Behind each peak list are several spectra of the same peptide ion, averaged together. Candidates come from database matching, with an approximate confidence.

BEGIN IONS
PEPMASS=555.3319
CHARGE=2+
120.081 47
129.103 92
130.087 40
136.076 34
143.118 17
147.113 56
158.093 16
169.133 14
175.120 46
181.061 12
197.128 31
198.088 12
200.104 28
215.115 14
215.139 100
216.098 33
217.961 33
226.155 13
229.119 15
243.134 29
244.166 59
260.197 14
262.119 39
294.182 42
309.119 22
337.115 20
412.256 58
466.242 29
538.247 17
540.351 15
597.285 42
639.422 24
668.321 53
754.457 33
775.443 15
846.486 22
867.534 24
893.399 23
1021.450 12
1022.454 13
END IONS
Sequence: ELLDVKPAPK
Match confidence: 99%
Modified residues: none
Molecular formula: C51H88N12O15
Theoretical neutral mass: 1108.6492 Da
Explained intensity: 43%
Cleavages seen: 7 of 9
Organism: Escherichia coli
Fragment matches:
129.103: y1-H2O
130.087: y1-NH3
147.113: y1
215.139: a2
226.155: y2-H2O
243.134: b2
244.166: y2
412.256: y4
540.351: y5
639.422: y6
754.457: y7
867.534: y8

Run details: This sample is of Escherichia coli origin. Fragmentation: HCD.